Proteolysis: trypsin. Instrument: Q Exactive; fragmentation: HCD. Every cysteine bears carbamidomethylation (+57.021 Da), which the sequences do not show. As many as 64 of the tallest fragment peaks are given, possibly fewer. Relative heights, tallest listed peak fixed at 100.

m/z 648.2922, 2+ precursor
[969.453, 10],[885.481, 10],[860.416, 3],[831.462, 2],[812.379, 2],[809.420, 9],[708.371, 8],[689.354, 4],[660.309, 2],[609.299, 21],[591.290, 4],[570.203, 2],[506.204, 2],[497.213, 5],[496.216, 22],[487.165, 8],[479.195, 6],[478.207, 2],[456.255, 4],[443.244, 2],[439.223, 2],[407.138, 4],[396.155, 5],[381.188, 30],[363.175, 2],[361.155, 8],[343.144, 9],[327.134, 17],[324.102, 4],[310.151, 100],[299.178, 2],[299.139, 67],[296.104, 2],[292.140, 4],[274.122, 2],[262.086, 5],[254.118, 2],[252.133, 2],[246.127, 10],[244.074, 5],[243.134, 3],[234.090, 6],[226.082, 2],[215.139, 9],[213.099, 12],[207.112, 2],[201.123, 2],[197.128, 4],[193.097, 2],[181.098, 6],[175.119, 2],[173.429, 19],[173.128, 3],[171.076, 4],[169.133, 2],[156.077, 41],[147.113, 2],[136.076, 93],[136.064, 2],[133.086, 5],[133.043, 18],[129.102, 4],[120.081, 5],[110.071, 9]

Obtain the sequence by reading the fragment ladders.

Neutral mass 1294.570 Da (precursor m/z 648.2922, 2+).

With water plus a proton (19.018) as the starting point, the y ladder from the C-terminus reads:
y1 156.077: +137.059 = H
y2 213.099: +57.022 = G
y3 310.151: +97.052 = P
y4 381.188: +71.037 = A
y5 496.216: +115.028 = D
y6 609.299: +113.083 = L/I
y7 708.371: +99.072 = V
y8 809.420: +101.049 = T
y9 969.453: +160.033 = C(+57.02)
Interval from the last y ion to the full peptide (MH+): 326.12 = maybe Y + Y

The b series goes from the N-terminus, and its starting value is a proton (1.007):
b2 327.134: +326.127 = maybe Y + Y
b3 487.165: +160.031 = C(+57.02)

Together the steps give [gap 326.127]CTVLDAPGH, with each open stretch written as its mass. Leu and Ile weigh the same, so both are written L.

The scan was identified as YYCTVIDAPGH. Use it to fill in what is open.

The gap of 326.127 is YY, calculated 326.127.
Calculated mass 1294.565 Da; observed 1294.570 Da.

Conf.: 99%
Annotated peaks: y1 at 156.08, y2 at 213.10, y3 at 310.15, y4 at 381.19, y5 at 496.22, y6 at 609.30, y7 at 708.37, y8 at 809.42, y9 at 969.45, b2 at 327.13, b3 at 487.17, y3-18 at 292.14, y4-18 at 363.18, y5-18 at 478.21, y6-18 at 591.29, b4-18 at 570.20, a2 at 299.14, internal-TV-28 at 173.13, internal-TV at 201.12, internal-CT-28 at 234.09, internal-CT-18 at 244.07, internal-CT at 262.09, internal-YC-28 at 296.10, internal-YC at 324.10, internal-CTV-18 at 343.14, internal-CTV at 361.16, H immonium at 110.07, C(cam) immonium at 133.04, Y immonium at 136.08